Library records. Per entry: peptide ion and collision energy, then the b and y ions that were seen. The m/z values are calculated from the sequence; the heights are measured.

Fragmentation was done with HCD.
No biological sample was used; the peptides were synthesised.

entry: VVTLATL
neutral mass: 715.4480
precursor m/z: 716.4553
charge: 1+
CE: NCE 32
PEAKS
132.102;4.1 [y(1)]
199.144;46.9 [b(2)]
233.150;24.5 [y(2)]
300.192;100.0 [b(3)]
304.187;9.2 [y(3)]
413.276;23.5 [b(4)]
484.313;19.4 [b(5)]
585.361;6.1 [b(6)]

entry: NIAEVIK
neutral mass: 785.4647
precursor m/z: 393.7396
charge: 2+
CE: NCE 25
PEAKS
147.113;9.0 [y(1)]
228.134;10.0 [b(2)]
260.197;13.0 [y(2)]
299.171;1.0 [b(3)]
336.718;2.0 [y(6)^2]
359.265;7.0 [y(3)]
488.308;11.0 [y(4)]
559.345;100.0 [y(5)]
672.429;6.0 [y(6)]

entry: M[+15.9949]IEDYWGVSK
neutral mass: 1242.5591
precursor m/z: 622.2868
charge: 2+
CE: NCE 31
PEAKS
147.113;10.0 [y(1)]
234.145;51.0 [y(2)]
261.127;32.0 [b(2)]
333.213;10.0 [y(3)]
390.169;18.0 [b(3)]
390.235;49.0 [y(4)]
505.196;8.0 [b(4)]
576.314;33.0 [y(5)]
668.260;3.0 [b(5)]
739.377;30.0 [y(6)]
854.404;45.0 [y(7)]
911.360;3.0 [b(7)]
983.447;100.0 [y(8)]
1096.531;13.0 [y(9)]

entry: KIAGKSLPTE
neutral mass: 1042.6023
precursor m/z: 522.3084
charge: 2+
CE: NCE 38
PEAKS
148.060;15.6 [y(1)]
242.186;12.5 [b(2)]
249.108;37.5 [y(2)]
346.161;100.0 [y(3)]
370.245;9.4 [b(4)]
459.245;15.6 [y(4)]
498.340;6.2 [b(5)]
585.372;6.2 [b(6)]
674.372;3.1 [y(6)]
698.456;15.6 [b(7)]
731.393;9.4 [y(7)]
802.430;31.2 [y(8)]
915.515;6.2 [y(9)]

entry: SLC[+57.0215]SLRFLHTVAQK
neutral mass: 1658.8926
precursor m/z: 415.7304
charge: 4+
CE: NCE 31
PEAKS
147.113;72.0 [y(1)]
201.123;57.0 [b(2)]
275.171;21.0 [y(2)]
346.208;46.0 [y(3)]
361.154;3.0 [b(3)]
405.882;4.0 [b(10)^3]
433.923;14.0 [y(11)^3]
445.277;23.0 [y(4)]
487.266;100.0 [y(12)^3]
524.961;12.0 [y(13)^3]
546.325;55.0 [y(5)]
557.795;24.0 [b(9)^2]
606.864;10.0 [y(10)^2]
608.319;4.0 [b(10)^2]
650.380;30.0 [y(11)^2]
657.853;15.0 [b(11)^2]
730.396;17.0 [y(12)^2]
796.468;2.0 [y(7)]
977.524;5.0 [b(8)]